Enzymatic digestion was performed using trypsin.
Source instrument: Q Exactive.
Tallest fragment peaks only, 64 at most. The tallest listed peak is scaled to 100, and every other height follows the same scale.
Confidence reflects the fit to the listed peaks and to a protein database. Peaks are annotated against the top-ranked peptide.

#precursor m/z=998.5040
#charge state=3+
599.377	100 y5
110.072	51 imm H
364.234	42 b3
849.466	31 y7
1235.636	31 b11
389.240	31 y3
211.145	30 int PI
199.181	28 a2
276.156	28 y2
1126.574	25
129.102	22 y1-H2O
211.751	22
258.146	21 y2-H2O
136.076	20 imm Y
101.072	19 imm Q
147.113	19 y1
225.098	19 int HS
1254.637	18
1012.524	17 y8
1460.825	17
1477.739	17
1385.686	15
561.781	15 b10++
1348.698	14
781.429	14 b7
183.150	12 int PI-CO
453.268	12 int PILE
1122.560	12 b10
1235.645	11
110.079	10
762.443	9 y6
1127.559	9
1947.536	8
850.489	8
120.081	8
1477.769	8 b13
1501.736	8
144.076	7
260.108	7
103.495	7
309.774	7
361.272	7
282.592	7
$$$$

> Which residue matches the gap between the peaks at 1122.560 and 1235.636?
It works out to 113.076, which fits leucine or isoleucine (L/I) (residue mass 113.084).

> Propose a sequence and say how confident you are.
LIHSSSRPDELIEQM(ox)QTYSYPILEK, 99%